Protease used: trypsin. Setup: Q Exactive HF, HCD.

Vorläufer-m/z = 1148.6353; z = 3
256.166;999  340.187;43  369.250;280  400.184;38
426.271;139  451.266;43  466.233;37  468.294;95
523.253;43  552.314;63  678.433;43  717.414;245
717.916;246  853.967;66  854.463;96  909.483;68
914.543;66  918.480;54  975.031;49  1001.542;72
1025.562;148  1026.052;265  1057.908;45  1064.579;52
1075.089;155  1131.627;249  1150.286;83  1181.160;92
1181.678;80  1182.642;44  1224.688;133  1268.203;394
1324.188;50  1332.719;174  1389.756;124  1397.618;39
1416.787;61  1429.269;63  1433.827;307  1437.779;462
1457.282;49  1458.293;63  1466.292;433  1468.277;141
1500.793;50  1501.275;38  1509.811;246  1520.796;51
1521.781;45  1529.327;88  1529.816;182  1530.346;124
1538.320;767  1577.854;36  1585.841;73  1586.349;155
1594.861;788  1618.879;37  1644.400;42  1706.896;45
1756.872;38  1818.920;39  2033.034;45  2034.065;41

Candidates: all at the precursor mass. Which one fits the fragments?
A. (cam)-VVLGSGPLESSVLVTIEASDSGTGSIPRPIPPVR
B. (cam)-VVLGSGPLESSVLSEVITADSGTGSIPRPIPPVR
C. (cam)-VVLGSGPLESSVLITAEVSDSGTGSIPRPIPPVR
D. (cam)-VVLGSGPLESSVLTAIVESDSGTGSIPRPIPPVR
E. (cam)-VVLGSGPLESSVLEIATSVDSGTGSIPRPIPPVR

Option A. How many b and y ions match? 26 for A, 21 for B, 21 for C, 21 for D and 21 for E.

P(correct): 0.85
Peaks accounted for: 256.166 = b2 | 340.187 = internal PLE | 369.250 = b3 | 426.271 = b4 | 451.266 = y4-NH3 | 468.294 = y4 | 552.314 = b6-H2O | 678.433 = y6 | 717.414 = y14 2+ | 717.916 = y14 2+ 13C | 853.967 = y17 2+ | 854.463 = y17 2+ 13C | 909.483 = y18-H2O 2+ | 918.480 = y18 2+ | 975.031 = y19 2+ | 1025.562 = y20 2+ | 1075.089 = y21 2+ | 1131.627 = y22 2+ | 1181.160 = y23 2+ | 1182.642 = b12 | 1224.688 = y24 2+ | 1268.203 = y25 2+ | 1324.188 = y26-NH3 2+ | 1332.719 = y26 2+ | 1416.787 = y14-NH3 | 1429.269 = y28-NH3 2+ | 1433.827 = y14 | 1437.779 = y28 2+ | 1457.282 = y29-H2O 2+ | 1466.292 = y29 2+ | 1500.793 = y30-H2O 2+ | 1509.811 = y30 2+ | 1529.327 = y31-H2O 2+ | 1529.816 = y31-NH3 2+ | 1538.320 = y31 2+ | 1585.841 = b32 2+ | 1586.349 = y32-NH3 2+ | 1594.861 = y32 2+ | 1618.879 = y16-NH3 | 1644.400 = y33 2+ | 1706.896 = y17 | 1818.920 = y18-NH3